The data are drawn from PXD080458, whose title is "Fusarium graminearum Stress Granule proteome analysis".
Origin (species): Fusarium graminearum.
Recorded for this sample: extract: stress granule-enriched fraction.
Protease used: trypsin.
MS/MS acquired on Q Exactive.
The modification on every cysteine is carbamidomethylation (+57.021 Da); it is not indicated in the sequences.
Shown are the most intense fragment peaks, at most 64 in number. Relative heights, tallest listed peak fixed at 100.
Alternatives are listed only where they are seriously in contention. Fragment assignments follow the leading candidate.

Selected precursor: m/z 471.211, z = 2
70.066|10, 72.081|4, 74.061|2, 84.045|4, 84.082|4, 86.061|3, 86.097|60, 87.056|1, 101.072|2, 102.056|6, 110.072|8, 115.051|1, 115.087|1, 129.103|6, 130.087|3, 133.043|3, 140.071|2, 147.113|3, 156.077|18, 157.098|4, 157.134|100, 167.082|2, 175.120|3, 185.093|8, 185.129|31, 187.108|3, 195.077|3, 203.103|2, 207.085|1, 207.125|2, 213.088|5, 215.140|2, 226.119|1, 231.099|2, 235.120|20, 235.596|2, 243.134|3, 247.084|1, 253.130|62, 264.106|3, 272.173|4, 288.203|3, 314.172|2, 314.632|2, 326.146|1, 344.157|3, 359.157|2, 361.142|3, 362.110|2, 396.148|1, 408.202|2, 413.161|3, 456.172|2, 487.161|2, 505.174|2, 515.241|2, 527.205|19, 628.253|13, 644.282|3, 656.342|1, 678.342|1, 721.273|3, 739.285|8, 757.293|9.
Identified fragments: 156.077 = y1 +H, 253.130 = y2 +P, 413.161 = y3 +C, 235.596 = y4^2 +G, 527.205 = y5 +G, 264.106 = y5^2, 628.253 = y6 +T, 314.632 = y6^2, 757.293 = y7 +E, 185.129 = b2 +AI, 314.172 = b3 +E, 235.120 = y2-H2O, 739.285 = y7-H2O, 157.134 = a2, 87.056 = GG-CO internal, 115.051 = GG internal, 203.103 = ET-CO internal, 213.088 = ET-H2O internal, 215.140 = IE-CO internal, 231.099 = ET internal, 243.134 = IE internal, 70.066 = Imm-P, 74.061 = Imm-T, 84.045 = Imm-E-H2O, 86.097 = Imm-L/I, 102.056 = Imm-E, 110.072 = Imm-H, 133.043 = Imm-C(cam)
Candidate sequences:
  AIETGGCPH | 99%
Modified residues: only the fixed ones
Theoretical neutral mass: 940.4073 Da
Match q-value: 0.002
From protein: CobW/HypB/UreG nucleotide-binding domain-containing protein (FUG_LOCUS72893, A0A2H3GDX8)
Residues: 98-106
Organism: Gibberella zeae
Measured neutral mass: 940.407 Da